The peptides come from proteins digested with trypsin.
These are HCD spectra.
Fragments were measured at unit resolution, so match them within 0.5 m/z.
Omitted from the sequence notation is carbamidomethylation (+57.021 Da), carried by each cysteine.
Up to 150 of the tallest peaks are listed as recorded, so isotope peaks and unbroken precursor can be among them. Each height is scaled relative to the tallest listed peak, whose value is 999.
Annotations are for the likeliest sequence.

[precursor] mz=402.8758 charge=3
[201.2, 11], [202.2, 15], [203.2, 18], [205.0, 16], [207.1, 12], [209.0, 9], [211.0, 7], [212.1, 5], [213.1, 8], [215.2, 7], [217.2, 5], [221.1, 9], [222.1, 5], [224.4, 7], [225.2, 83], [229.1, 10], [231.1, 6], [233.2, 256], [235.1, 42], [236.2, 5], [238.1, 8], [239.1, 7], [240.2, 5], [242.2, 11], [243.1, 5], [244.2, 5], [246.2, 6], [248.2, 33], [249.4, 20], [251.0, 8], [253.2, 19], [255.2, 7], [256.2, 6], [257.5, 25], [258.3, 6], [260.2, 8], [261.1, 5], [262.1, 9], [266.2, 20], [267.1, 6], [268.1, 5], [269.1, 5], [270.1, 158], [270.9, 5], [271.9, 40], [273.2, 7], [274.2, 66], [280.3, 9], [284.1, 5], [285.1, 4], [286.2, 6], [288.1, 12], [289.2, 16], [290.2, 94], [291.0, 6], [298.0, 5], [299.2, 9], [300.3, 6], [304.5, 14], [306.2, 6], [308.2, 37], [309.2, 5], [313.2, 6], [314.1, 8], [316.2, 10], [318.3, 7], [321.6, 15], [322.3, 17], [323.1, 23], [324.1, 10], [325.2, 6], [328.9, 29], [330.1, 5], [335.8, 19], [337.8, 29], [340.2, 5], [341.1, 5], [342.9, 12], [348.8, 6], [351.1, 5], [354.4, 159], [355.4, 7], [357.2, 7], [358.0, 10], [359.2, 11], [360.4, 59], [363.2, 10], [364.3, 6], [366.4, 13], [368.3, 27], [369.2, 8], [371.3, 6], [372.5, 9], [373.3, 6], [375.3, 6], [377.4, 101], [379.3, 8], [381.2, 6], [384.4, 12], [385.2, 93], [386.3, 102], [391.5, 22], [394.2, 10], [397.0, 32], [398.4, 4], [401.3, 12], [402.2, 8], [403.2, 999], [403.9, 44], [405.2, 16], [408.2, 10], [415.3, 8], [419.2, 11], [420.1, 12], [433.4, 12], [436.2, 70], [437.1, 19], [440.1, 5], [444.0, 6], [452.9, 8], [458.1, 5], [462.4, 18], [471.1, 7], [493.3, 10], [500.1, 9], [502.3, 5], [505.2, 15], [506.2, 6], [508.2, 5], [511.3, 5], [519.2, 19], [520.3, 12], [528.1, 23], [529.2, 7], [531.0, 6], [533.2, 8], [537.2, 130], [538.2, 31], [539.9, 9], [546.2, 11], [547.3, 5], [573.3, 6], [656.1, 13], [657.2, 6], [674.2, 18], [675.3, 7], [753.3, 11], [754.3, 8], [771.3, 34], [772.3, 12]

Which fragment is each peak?
537.2 (y4) | 337.8 (y5^2+ +H) | 360.4 (y9^3+) | 323.1 (b4) | 533.2 (b6 +IP) | 328.9 (y5-H2O^2+) | 248.2 (b3-H2O) | 377.4 (b8-H2O^2+ or y6-H2O^2+) | 386.3 (y6^2+ or b8^2+) | 397.0 (parent-H2O^3+) | 538.2 (y4 M+1)

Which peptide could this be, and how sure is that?
1. GAHGIPHTFNR (prob. 0.99)

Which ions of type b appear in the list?
b4 and b6.

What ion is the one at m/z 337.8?
The ion observed at m/z 337.8 is y5^2+. It represents the last 5 residues (HTFNR), charge 2+.